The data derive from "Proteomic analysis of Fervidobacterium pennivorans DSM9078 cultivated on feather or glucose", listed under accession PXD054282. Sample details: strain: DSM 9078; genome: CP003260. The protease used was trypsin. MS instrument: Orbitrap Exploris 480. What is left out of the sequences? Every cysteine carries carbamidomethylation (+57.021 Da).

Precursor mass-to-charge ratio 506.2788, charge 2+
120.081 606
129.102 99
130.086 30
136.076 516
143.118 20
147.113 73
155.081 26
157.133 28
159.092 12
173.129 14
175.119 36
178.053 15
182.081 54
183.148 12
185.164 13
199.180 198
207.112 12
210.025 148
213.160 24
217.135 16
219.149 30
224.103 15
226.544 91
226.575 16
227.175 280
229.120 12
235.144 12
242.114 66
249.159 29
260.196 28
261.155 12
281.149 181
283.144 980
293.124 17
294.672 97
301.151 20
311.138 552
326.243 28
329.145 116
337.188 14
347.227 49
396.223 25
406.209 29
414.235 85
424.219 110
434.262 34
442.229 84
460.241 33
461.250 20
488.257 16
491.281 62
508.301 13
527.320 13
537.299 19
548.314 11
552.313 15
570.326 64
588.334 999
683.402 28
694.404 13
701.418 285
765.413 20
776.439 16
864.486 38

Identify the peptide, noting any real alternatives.
FYIPGSSIK - 0.99

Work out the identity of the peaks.
147.113 = y1, 260.196 = y2, 347.227 = y3, 434.262 = y4, 491.281 = y5, 588.334 = y6, 294.672 = y6^2, 701.418 = y7, 864.486 = y8, 311.138 = b2, 424.219 = b3, 129.102 = y1-H2O, 130.086 = y1-NH3, 570.326 = y6-H2O, 683.402 = y7-H2O, 293.124 = b2-H2O, 406.209 = b3-H2O, 283.144 = a2, 396.223 = a3, 155.081 = int(PG), 224.103 = int(PGS-H2O), 242.114 = int(PGS), 329.145 = int(PGSS), 442.229 = int(PGSSI), 120.081 = F immonium, 136.076 = Y immonium

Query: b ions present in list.
b2 and b3.

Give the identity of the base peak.
m/z: 588.334 | Ion: y6 | Description: the last 6 residues (PGSSIK), charge 1+